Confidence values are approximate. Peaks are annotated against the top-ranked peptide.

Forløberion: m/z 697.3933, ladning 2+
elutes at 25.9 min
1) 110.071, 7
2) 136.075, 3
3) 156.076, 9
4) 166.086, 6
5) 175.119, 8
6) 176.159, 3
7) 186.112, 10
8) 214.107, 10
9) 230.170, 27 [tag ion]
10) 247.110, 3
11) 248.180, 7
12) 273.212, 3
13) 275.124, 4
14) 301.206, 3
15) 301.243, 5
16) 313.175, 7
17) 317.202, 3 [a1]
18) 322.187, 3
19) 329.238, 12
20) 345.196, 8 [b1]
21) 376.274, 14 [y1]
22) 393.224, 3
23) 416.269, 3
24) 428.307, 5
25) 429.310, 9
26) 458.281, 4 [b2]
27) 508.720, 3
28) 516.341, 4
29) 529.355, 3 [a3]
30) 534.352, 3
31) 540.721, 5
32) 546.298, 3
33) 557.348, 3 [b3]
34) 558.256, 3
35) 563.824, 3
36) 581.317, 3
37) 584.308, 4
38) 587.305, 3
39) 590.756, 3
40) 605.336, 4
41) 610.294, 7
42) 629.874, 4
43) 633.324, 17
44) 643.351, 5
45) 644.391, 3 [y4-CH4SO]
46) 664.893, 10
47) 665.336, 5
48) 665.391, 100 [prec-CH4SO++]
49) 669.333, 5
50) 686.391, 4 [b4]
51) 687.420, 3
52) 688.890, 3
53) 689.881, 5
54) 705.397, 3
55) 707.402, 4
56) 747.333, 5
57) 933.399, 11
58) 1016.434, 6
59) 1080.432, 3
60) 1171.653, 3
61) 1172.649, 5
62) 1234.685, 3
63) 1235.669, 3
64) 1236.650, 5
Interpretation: [TMT6plex]-DIVEAM[Oxidation]NK[TMT6plex] - 90%
Modifications: a TMT 6/10/11-plex tag on the N-terminus, oxidation on M6 and a TMT 6/10/11-plex tag on K8 | Chemical formula: C54[13C]8H106N12[15N]2O19S | Explained intensity: 38% | Bond coverage: 5 of 7

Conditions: The biological material was derived from Oceanidesulfovibrio marinus. Sample conditions: run type: fraction series; strain: CS1; material: cells. The protease here was trypsin. Fragmentation by HCD; spectra measured on Q Exactive Plus.